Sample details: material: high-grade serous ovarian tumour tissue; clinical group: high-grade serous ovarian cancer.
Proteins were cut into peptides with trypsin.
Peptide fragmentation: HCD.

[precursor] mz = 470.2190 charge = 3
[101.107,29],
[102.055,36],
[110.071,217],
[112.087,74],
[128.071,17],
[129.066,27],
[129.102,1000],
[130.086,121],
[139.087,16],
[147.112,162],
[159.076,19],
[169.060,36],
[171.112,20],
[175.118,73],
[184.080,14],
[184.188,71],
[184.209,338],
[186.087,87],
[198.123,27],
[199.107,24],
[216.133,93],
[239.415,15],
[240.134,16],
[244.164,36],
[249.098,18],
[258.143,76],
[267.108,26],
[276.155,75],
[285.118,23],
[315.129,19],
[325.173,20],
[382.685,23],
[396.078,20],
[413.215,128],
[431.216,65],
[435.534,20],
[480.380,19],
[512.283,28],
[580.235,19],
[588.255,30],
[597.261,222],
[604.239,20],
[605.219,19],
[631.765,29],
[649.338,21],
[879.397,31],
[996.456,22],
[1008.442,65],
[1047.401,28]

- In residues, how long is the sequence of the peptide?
  12 residues long.

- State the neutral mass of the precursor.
  1407.635 Da [(m/z − 1.00728) × 3].

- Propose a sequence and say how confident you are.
  SKGQEN(deam)DHVHEK (confidence 99%)

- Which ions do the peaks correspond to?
  - immonium K, 101.107
- immonium E, 102.055
- immonium H, 110.071
- y1-H2O, 129.102
- y1-NH3, 130.086
- y1, 147.112
- b2-H2O, 198.123
- b2-NH3, 199.107
- b2, 216.133
- y2-H2O, 258.143
- y2, 276.155
- internal GQE, 315.129
- y5++, 325.173
- y6++, 382.685
- y3, 413.215
- y4, 512.283
- y10-H2O++, 588.255
- y10++, 597.261
- b11++, 631.765
- y5, 649.338
- y7, 879.397
- b9, 996.456
- y8, 1008.442

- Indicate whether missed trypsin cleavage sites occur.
  missed=1; after K2.

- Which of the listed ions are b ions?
  b2, b9 and b11.

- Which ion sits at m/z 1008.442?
  m/z 1008.442 is due to y8, that is, the last 8 residues (ENDHVHEK), charge 1+.

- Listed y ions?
  y1, y2, y3, y4, y5, y6, y7, y8 and y10.